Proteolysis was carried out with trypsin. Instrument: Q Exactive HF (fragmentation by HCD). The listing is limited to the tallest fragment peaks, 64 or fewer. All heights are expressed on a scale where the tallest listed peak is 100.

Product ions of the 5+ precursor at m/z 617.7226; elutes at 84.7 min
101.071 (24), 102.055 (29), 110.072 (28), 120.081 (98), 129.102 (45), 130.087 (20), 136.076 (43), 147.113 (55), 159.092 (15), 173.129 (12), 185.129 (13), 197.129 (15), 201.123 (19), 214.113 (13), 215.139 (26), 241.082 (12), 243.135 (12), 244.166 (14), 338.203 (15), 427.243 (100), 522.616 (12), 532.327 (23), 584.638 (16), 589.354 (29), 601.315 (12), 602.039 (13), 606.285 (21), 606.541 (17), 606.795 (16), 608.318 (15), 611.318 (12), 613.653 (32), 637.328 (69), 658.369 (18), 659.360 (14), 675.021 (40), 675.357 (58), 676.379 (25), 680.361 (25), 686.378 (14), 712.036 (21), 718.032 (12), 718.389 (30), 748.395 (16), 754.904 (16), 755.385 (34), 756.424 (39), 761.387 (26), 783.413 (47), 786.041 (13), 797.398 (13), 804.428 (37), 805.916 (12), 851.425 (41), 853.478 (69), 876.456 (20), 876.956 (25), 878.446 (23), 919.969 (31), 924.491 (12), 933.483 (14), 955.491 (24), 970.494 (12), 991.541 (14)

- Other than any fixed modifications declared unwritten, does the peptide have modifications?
  No, there is none to report.

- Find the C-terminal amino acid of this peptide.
  Residue: lysine (K).

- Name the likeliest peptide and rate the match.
  YRLVGSQEELASWGHEYVRHLAGEVAK
Est. probability: 0.99

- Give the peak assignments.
  * 101.071 = immonium Q
* 102.055 = immonium E
* 110.072 = immonium H
* 129.102 = y1-H2O+
* 130.087 = y1-NH3+
* 136.076 = immonium Y
* 147.113 = y1+
* 159.092 = immonium W
* 185.129 = int LA
* 201.123 = y2-NH3+
* 215.139 = int EL-CO
* 243.135 = int EL
* 522.616 = y14+++
* 532.327 = b4+
* 584.638 = y15+++
* 589.354 = b5+
* 613.653 = y16+++
* 637.328 = y17+++
* 658.369 = b6-H2O+
* 659.360 = b6-NH3+
* 675.021 = y18+++
* 675.357 = y18+++ M+1
* 676.379 = b6+
* 686.378 = y12++
* 718.032 = y19+++
* 754.904 = y13++
* 783.413 = y14++
* 804.428 = b7+
* 876.456 = y15++
* 876.956 = y15++ M+1
* 919.969 = y16++
* 933.483 = b8+
* 955.491 = y17++

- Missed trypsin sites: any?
  2, on the C-terminal side of R2 and R19.

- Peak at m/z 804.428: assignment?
  m/z 804.428, ion b7+, the first 7 residues (YRLVGSQ), charge 1+.

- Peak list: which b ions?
  b4, b5, b6, b7 and b8.